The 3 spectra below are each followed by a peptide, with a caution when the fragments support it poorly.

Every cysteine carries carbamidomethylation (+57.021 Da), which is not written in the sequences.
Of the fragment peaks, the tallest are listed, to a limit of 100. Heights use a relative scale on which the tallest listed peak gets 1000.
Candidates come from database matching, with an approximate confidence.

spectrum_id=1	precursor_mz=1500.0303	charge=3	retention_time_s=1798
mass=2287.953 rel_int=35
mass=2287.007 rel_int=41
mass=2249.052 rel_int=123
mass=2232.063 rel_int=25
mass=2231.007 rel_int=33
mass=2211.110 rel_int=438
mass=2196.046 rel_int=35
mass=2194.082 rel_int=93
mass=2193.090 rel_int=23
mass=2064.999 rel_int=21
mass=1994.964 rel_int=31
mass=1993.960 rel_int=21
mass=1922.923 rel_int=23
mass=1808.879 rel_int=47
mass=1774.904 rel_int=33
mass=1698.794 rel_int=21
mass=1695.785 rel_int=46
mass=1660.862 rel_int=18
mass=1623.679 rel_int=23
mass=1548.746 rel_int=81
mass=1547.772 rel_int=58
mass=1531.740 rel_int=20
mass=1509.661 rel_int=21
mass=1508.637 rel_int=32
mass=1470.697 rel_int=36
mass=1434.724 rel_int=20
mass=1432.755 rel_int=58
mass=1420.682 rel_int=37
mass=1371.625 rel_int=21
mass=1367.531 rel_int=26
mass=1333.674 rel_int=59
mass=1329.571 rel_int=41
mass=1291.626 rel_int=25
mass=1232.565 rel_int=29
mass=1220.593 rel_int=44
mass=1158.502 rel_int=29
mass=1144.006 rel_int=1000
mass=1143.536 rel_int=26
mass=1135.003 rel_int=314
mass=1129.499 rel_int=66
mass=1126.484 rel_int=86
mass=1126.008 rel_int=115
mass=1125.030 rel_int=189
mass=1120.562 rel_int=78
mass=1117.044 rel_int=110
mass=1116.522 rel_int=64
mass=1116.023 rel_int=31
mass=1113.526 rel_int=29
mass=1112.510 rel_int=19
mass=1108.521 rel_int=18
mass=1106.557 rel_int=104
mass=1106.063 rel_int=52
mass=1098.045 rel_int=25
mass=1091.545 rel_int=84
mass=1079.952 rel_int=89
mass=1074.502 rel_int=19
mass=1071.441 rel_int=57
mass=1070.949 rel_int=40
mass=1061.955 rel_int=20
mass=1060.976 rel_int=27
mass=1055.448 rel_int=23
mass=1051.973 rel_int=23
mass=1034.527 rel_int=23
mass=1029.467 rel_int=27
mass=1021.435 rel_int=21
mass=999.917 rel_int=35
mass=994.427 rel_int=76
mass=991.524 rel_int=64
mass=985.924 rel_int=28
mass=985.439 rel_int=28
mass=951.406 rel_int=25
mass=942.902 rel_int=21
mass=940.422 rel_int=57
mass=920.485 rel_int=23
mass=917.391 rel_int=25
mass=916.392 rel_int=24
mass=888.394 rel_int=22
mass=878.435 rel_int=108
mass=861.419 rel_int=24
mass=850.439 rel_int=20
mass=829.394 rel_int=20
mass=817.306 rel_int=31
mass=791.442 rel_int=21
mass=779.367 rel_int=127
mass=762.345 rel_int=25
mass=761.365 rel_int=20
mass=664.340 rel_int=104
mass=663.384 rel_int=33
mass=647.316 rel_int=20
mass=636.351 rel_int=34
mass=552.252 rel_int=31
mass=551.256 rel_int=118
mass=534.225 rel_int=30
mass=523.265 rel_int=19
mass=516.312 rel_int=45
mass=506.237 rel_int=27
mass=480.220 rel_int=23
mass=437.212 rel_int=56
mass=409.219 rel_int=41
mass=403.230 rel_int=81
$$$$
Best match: IAVHDTCLKTCGYSEDIFHLAATLYVCVCTAPQDVQPDK picked at isotope +2, about even; or MLPETGVAPNCNASDNEKETIMDKLLNYEEEIAETCLQK, less likely
Another sequence also explains some of the peaks.
Identified fragments (first sequence): 829.39 y7, 1993.96 y17, 2065.00 y18, 2249.05 y20, 1125.03 y20²⁺, 2232.06 y20-NH3, 1116.02 y20-H2O²⁺, 1116.52 y20-NH3²⁺, 917.39 b16-NH3²⁺, 2231.01 b19-NH3, 1994.96 y17 iso1

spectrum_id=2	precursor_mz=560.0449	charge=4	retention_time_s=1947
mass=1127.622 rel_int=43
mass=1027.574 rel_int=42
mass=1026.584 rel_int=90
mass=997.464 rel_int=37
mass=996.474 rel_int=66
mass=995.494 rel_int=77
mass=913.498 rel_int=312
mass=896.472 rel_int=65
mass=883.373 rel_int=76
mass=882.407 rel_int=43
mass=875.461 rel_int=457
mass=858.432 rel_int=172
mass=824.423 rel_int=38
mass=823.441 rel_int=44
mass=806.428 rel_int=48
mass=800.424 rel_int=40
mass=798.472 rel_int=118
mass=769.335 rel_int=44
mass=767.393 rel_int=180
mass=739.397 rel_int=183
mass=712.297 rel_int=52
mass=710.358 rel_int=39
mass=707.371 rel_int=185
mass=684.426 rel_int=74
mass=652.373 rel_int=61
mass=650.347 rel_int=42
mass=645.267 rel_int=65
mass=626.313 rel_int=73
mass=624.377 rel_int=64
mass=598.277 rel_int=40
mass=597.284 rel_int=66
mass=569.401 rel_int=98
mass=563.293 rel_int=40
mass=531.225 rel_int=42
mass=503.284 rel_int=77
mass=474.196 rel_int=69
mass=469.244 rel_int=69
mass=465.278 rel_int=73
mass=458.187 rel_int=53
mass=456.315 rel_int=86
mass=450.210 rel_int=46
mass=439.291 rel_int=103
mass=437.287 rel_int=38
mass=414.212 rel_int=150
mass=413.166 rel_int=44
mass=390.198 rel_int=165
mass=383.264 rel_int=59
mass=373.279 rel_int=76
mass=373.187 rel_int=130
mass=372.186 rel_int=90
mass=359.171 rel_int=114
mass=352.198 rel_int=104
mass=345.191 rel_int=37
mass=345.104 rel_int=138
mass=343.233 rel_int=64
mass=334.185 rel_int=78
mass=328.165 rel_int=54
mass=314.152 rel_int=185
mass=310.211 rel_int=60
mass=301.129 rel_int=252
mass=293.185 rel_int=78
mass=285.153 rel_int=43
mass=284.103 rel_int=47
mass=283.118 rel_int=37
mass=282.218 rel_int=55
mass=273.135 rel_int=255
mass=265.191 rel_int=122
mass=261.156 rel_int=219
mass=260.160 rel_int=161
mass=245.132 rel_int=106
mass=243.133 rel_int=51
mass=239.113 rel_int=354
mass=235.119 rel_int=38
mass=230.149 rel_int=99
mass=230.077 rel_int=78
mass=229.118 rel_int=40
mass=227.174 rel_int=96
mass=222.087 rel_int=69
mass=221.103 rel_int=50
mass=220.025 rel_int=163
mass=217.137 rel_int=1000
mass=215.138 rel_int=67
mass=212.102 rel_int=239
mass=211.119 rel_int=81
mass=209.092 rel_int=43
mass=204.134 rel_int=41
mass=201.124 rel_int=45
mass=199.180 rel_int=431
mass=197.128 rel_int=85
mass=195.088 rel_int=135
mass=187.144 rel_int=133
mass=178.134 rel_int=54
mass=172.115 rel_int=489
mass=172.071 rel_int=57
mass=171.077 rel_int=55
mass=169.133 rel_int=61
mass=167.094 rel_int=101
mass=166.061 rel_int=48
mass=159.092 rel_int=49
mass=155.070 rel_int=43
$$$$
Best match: unknown

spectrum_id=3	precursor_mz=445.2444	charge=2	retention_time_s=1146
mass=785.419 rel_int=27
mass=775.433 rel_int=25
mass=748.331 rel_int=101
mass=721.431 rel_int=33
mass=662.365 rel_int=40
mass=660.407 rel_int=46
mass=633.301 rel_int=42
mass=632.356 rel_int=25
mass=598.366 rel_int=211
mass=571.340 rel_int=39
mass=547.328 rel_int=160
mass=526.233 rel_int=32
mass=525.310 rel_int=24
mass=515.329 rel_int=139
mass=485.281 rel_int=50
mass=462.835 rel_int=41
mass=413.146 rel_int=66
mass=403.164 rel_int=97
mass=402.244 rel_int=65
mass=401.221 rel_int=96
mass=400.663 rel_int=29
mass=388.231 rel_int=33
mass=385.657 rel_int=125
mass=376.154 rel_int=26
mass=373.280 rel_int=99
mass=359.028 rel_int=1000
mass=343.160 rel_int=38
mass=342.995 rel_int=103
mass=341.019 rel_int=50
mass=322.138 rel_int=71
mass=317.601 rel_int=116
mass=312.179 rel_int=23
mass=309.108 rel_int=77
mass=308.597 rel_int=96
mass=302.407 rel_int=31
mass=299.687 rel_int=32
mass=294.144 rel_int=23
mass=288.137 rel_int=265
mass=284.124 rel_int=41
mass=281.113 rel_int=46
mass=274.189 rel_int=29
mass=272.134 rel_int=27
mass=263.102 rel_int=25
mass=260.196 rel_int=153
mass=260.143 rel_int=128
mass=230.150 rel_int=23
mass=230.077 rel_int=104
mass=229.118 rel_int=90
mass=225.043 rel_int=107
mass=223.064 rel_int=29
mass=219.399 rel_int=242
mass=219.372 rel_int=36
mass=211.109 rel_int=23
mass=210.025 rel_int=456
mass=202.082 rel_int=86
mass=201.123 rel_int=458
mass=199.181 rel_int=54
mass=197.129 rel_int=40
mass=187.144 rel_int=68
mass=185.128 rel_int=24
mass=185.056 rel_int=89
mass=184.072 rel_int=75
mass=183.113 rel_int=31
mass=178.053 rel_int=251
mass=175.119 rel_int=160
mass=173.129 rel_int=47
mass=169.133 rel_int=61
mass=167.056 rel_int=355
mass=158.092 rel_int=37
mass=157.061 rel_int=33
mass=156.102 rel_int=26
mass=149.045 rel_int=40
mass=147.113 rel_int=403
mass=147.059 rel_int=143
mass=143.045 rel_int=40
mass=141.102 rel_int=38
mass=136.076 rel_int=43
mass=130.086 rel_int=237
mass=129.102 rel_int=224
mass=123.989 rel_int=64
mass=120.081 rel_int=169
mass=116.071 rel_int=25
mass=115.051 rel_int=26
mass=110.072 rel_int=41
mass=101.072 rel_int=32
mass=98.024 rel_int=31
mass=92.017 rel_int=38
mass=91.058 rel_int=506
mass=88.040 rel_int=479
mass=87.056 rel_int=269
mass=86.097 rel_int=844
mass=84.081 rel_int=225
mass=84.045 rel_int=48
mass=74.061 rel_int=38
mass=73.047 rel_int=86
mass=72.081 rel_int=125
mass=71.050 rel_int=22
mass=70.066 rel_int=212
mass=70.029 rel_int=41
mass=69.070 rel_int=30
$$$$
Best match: NS(+27.99)ILWTK, less likely; or (+27.99)-NSILWTK, less likely
These differ only in where the modification sits.
Identified fragments (first sequence): 147.11 y1, 547.33 y4, 660.41 y5, 775.43 y6, 230.08 b2, 343.16 b3, 129.10 y1-H2O, 130.09 y1-NH3, 230.15 y2-H2O, 87.06 a1, 202.08 a2, 74.06 immonium T, 84.08 immonium K-NH3, 86.10 immonium L/I

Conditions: Proteins were cut into peptides with trypsin. MS2 spectra: HCD, acquired on Q Exactive HF.